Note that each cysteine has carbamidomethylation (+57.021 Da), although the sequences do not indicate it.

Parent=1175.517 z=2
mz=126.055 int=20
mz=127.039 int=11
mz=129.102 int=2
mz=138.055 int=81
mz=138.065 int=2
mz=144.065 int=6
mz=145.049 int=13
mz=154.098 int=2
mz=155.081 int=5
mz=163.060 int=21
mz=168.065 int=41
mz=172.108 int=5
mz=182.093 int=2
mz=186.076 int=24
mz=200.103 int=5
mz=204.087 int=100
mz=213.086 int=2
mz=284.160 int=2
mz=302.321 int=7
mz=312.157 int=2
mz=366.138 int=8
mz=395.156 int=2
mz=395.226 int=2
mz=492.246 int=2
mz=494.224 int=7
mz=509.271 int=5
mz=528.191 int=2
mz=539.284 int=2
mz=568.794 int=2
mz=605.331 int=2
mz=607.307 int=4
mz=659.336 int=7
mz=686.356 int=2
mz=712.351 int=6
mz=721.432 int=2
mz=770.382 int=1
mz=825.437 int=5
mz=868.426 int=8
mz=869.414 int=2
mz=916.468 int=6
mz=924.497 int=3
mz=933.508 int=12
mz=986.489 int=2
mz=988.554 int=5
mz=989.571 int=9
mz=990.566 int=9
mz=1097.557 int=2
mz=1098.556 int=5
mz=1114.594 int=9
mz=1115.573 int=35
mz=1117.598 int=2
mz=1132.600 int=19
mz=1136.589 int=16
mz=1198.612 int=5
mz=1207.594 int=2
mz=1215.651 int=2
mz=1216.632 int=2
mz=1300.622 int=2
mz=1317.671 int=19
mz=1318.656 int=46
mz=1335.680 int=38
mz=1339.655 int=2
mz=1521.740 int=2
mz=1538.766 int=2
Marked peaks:
395.226	y3
509.271	y4
721.432	y6
933.508	y8
200.103	b2
986.489	b9
129.102	y1-18
492.246	y4-17
605.331	y5-17
916.468	y8-17
182.093	b2-18
395.156	b4-17
494.224	b5-17
607.307	b6-17
868.426	b8-17
172.108	a2
138.055	oxonium HexNAc fragment
144.065	oxonium HexNAc fragment
168.065	oxonium HexNAc-2H2O
186.076	oxonium HexNAc-H2O
204.087	oxonium HexNAc
366.138	oxonium HexHexNAc
528.191	oxonium Hex2HexNAc
1132.600	Y0
1335.680	Y1
1538.766	Y2
213.086	int. PD
312.157	int. PDV
539.284	int. PDVLN
Peptide: QAPDVLN[+1216.4229]FTK via the M+1 peak
Conf.: 0.90
Next best: n/a
Modified residues: an N-glycan of composition HexNAc2Hex5 on N7; Chemical formula: C97H157N15O51; Backbone bonds with an ion: 5 of 9; Protein: Mucin-2 (Fcgbpl1, E9PVG8); Neutral mass: 2349.019 Da (M+1 peak); Residues whose order the peaks leave open: Q1-A2, P3-D4, V5-L6, F8-T9

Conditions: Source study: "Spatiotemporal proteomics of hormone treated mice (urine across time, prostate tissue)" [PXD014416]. Species sampled: Mus musculus. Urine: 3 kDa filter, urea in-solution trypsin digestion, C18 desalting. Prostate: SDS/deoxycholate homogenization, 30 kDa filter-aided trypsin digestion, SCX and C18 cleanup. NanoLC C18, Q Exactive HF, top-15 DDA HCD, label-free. enzyme=trypsin. Fragment ions were generated by HCD.